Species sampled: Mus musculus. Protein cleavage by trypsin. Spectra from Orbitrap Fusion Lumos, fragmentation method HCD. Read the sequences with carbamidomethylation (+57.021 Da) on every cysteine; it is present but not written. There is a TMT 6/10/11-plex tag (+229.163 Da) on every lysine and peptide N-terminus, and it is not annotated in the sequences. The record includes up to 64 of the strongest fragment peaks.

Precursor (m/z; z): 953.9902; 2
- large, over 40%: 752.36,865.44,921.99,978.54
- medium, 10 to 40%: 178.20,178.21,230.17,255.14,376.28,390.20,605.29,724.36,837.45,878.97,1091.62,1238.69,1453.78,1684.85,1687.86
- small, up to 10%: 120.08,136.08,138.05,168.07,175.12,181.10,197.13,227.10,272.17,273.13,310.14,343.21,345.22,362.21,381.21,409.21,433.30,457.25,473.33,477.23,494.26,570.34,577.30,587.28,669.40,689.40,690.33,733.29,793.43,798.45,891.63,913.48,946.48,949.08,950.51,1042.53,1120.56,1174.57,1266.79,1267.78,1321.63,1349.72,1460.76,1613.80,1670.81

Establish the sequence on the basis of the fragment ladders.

Precursor (2+) at m/z 953.9902: neutral mass 1905.966 Da.

Start at 19.018 (water plus a proton) and follow the y series from the C-terminus:
y1 175.12: +156.10 = R
y2 272.17: +97.05 = P
y3 343.21: +71.04 = A
y4 457.25: +114.04 = N
y5 570.34: +113.09 = L/I
y6 669.40: +99.06 = V
y7 798.45: +129.05 = E
y9 1042.53: +244.08 = a gap that fits D + E, or M(+15.99) + P (order open)
Subtracting the last y ion from MH+: 864.44 = a stretch of undetermined residues

With a proton (1.007) as the starting point, the b ladder from the N-terminus reads:
b1 390.20: +389.19 = C(+57.02) with the terminal +229.16
b2 477.23: +87.03 = S
b3 605.29: +128.06 = Q
b4 752.36: +147.07 = F
b5 865.44: +113.08 = L/I

Partial sequence: CSQFL<gap 244.08>EVLNAPR. Read L as L or I.

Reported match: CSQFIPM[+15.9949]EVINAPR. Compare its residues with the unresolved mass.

- PM[+15.9949]: calculated 244.088, observed 244.08
Calculated mass 1905.964 Da; observed 1905.966 Da.

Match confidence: 98%
Assignments: {"F immonium": 120.08, "y1": 175.12, "cleaved tag": 230.17, "y2-NH3": 255.14, "y2": 272.17, "y3": 343.21, "a1": 362.21, "b1": 390.20, "y4": 457.25, "b2": 477.23, "y5": 570.34, "a3": 577.30, "b3-H2O": 587.28, "b3": 605.29, "y6": 669.40, "a4": 724.36, "b4": 752.36, "y7": 798.45, "a5": 837.45, "b5": 865.44, "precursor-CH4SO(2+)": 921.99, "y9-CH4SO": 978.54, "y9": 1042.53, "y10-CH4SO": 1091.62, "b8-CH4SO": 1174.57, "y11-CH4SO": 1238.69, "y13-CH4SO": 1453.78}